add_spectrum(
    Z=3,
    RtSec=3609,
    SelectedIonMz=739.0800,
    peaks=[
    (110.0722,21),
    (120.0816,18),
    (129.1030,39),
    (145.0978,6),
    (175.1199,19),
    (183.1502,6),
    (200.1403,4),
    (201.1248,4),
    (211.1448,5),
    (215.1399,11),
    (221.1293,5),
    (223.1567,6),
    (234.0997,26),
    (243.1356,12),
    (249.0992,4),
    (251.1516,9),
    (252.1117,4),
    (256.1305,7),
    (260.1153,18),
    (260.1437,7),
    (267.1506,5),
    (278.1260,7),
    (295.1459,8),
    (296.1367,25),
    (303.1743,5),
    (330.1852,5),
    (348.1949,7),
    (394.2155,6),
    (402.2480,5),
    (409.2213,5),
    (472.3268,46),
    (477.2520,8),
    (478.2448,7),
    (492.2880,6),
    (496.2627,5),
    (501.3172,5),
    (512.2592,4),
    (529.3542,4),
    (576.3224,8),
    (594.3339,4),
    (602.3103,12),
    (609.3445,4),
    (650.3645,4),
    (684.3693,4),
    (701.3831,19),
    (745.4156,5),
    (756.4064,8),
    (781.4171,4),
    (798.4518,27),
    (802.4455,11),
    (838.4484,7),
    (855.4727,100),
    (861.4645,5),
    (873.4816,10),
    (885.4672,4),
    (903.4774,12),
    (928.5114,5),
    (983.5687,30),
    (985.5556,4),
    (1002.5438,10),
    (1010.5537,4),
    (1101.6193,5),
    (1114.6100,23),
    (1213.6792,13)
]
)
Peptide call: GTHLSLFFVVMKGPNDALLR (fairly confident, 90%)
Formula: C102H163N27O26S
Calculated monoisotopic mass: 2214.1983 Da
Error: +8.9 ppm
Bonds covered: 12 of 19
Taxon: Homo sapiens
Observed mass: 2214.218 Da
Stretches of unproven order: G1-H3, S5-L6, P14-D16, A17-L19
Annotation: immonium H = 110.0722, immonium F = 120.0816, y1 = 175.1199, int. LS = 201.1248, int. HL-CO = 223.1567, int. HL = 251.1516, int. MK = 260.1437, int. FF-CO = 267.1506, b3-H2O = 278.1260, int. FF = 295.1459, b3 = 296.1367, int. VVM = 330.1852, int. SLF = 348.1949, int. FFV = 394.2155, b4 = 409.2213, y4 = 472.3268, int. FVVM = 477.2520, b5-H2O = 478.2448, y9 2+ = 492.2880, b6 = 609.3445, y6-NH3 = 684.3693, b7 = 756.4064, y7-NH3 = 781.4171, y7 = 798.4518, y8-NH3 = 838.4484, y8 = 855.4727, b8-H2O = 885.4672, b8 = 903.4774, y9 = 983.5687, b9 = 1002.5438, b10 = 1101.6193, y10 = 1114.6100, y11 = 1213.6792

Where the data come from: The sample was taken from Homo sapiens. Enzymatic digestion was performed using trypsin. The peptide ions were fragmented by HCD.